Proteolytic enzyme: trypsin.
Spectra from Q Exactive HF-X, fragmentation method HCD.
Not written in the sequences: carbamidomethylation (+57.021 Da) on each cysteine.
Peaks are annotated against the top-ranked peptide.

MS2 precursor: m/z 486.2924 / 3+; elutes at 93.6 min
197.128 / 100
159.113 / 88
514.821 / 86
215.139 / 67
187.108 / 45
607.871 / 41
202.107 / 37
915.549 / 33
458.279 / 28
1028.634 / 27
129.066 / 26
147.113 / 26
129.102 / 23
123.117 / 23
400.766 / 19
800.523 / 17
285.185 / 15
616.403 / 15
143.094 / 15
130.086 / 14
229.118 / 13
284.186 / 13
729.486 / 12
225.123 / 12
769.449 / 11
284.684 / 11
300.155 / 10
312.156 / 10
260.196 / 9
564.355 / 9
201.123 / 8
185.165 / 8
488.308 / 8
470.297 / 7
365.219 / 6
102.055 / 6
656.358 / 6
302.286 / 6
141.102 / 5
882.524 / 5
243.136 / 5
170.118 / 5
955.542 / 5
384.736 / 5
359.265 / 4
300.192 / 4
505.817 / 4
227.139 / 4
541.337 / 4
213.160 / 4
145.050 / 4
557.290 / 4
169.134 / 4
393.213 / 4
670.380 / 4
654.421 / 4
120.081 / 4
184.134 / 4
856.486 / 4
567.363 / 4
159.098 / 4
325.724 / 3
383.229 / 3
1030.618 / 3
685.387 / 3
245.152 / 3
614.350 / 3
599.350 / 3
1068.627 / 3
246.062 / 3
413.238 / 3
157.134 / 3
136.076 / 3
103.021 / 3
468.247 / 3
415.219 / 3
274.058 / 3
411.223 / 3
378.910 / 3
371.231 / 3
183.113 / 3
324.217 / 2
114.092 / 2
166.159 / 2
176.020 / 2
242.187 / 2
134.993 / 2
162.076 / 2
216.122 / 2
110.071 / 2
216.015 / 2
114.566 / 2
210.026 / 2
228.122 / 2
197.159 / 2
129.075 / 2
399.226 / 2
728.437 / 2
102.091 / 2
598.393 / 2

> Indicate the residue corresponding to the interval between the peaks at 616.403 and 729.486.
The observed gap, 113.083, agrees with the residue mass of leucine or isoleucine (L/I), 113.084.

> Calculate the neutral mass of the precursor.
Taking the proton mass 1.00728 off the m/z and then multiplying by 3 gives 1455.855 Da.

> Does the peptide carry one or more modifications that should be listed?
None.

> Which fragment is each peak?
y1 +K 147.113, y2 +L 260.196, y3 +V 359.265, y4 +E 488.308, y5 +K 616.403, y6 +L 729.486, y7 +A 800.523, y7 2+ 400.766, y8 +D 915.549, y8 2+ 458.279, y9 +L 1028.634, y9 2+ 514.821, y10 2+ +V 564.355, y11 2+ +S 607.871, b2 +EI 243.136, y1-H2O 129.102, y1-NH3 130.086, y2-H2O 242.187, y4-H2O 470.297, y5-H2O 598.393, y5-NH3 2+ 300.192, y9-H2O 2+ 505.817, b2-H2O 225.123, b3-H2O 312.156, b4-H2O 411.223, a1 102.055, a2 215.139, int. SV-CO 159.113, int. IS-H2O 183.113, int. VL-CO 185.165, int. SV 187.108, int. IS 201.123, int. VL 213.160, int. LD 229.118, int. LDA 300.155, int. LKE 371.231, int. VLDA 399.226, int. LDAL 413.238, int. SVLD 415.219

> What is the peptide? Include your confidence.
EISVLDALKEVLK
Estimated probability: 99%

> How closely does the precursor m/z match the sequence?
The theoretical m/z is 486.2922, which gives an error of +0.4 ppm.